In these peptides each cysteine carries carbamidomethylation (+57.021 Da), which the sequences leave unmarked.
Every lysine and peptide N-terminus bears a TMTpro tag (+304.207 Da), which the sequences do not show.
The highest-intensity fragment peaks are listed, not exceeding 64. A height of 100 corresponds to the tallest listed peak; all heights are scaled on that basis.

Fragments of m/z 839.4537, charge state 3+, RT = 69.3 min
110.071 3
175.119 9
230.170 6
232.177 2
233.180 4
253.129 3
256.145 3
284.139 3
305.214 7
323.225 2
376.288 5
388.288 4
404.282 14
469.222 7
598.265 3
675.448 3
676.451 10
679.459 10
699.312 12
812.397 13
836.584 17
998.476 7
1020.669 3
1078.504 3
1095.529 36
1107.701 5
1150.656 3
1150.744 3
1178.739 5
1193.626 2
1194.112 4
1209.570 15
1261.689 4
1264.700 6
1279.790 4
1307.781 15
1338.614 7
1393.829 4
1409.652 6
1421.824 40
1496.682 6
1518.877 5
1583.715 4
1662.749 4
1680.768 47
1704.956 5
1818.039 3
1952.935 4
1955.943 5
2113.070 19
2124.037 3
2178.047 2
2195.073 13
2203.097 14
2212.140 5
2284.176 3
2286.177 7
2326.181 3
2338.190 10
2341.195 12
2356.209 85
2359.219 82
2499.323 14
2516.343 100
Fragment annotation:
175.119: y1
469.222: y3
598.265: y4
699.312: y5
812.397: y6
998.476: y7
1095.529: y8
1209.570: y9
1338.614: y10
1409.652: y11
1496.682: y12
1583.715: y13
1680.768: y14
2113.070: y15
404.282: b1
836.584: b2
1020.669: b4
1107.701: b5
1178.739: b6
1307.781: b7
1421.824: b8
1518.877: b9
1704.956: b10
1818.039: b11
1078.504: y8-NH3
1662.749: y14-H2O
376.288: a1
1150.744: a6
1279.790: a7
1393.829: a8
2516.343: precursor
256.145: internal PW-CO
284.139: internal PW
305.214: whole tag
Top candidate: VKPSSAENPWLTEYMR (confident)
Elemental formula: C101[13C]14H180N24[15N]4O32S
Backbone bonds with an ion: 14 of 15
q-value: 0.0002
From protein: Centriole, cilia and spindle-associated protein (Ccsap, A0ABK0LGN9)
Residues: 326-341
Precursor neutral mass: 2515.339 Da
Order not shown by the fragments: Y14-M15

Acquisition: Sample organism: Rattus norvegicus. Recorded for this sample: material: hippocampus; time: aged (70 weeks old at start); tmt mix: ethanol gavage and water gavage rats; fraction: 11. The enzyme used for digestion was trypsin. Spectrometer: Q Exactive HF.